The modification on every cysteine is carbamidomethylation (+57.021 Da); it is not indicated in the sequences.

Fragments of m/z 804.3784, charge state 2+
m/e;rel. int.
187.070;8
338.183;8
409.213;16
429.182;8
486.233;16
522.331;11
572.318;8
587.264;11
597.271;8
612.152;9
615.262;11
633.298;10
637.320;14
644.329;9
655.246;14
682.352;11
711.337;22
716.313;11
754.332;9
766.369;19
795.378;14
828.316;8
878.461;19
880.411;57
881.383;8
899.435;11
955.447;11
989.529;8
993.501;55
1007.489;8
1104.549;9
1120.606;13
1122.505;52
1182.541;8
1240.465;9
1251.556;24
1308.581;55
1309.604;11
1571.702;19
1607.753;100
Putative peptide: GELGEELNEDIAYR
Estimated confidence: 0.99
PTMs: none | Precursor mass error: -3.3 ppm | Matched intensity: 71% | Bond coverage: 10 of 13 | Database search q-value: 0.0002 | Stretches of unproven order: G1-E2, D10-I11, Y13-R14
Peaks accounted for: {"338.183": "y2", "409.213": "y3", "637.320": "y5", "766.369": "y6", "880.411": "y7", "993.501": "y8", "1122.505": "y9", "1251.556": "y10", "1308.581": "y11", "711.337": "y12^2", "187.070": "b2", "486.233": "b5", "615.262": "b6", "1104.549": "y9-18", "597.271": "b6-18", "1182.541": "b11-17", "587.264": "a6", "795.378": "precursor-18^2", "1607.753": "precursor", "1309.604": "y11 13C"}

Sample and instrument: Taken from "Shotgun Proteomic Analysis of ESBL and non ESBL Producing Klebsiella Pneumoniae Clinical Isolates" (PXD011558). The sample was obtained from Klebsiella pneumoniae subsp. pneumoniae KP5-1. The enzyme used for digestion was trypsin. Measurements were performed with TripleTOF 5600 as the instrument.